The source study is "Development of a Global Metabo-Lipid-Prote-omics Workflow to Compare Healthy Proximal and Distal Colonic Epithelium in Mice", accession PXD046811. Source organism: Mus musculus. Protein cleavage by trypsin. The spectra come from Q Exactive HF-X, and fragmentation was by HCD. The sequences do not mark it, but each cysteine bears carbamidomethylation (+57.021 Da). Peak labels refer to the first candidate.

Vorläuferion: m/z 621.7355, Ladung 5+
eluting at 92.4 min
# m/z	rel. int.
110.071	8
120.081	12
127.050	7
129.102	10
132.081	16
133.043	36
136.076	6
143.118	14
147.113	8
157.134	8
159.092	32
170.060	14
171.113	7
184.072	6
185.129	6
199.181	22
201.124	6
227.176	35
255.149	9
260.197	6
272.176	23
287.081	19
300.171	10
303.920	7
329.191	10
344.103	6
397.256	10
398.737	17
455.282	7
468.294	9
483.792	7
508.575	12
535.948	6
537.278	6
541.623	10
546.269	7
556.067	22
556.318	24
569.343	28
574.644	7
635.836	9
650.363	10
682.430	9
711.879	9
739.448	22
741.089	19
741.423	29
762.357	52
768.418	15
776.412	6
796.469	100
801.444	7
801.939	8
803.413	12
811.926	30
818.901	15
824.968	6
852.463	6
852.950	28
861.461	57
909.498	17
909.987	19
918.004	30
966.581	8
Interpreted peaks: 796.47 [y8] | 861.46 [b14++] | 133.04 [C(cam) immonium] | 227.18 [int(LL)] | 159.09 [W immonium] | 811.93 [b13++] | 918.00 [b15++] | 852.95 [b14-NH3++] | 569.34 [y5] | 272.18 [a2] | 739.45 [y7] | 199.18 [int(LL-CO)] | 909.50 [b15-NH3++] | 398.74 [y8++] | 768.42 [y16-H2O++] | 143.12 [int(VA-CO)] | 803.41 [b13-NH3++] | 129.10 [y1-H2O] | 541.62 [b13+++] | 397.26 [y3] | 300.17 [b2] | 468.29 [y4] | 682.43 [y6] | 635.84 [y13++] | 147.11 [y1] | 966.58 [y10] | 110.07 [H immonium] | 574.64 [b14+++] | 546.27 [int(EYRP)] | 483.79 [y10++] | 455.28 [y9++] | 171.11 [int(VA)] | 136.08 [Y immonium] | 852.46 [b14-H2O++] | 776.41 [b12++] | 260.20 [y2]
Potential peptides:
1. WLLQHTEYRPQVAVICGSGLGGLTAHLK [very strong]
Molecular formula: C140H222N40O38S | Theoretical neutral mass: 3103.6389 Da | Intensity explained: 65% | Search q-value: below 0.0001 | Residues the ladder does not order: W1-L2, L3-V12, C16-S18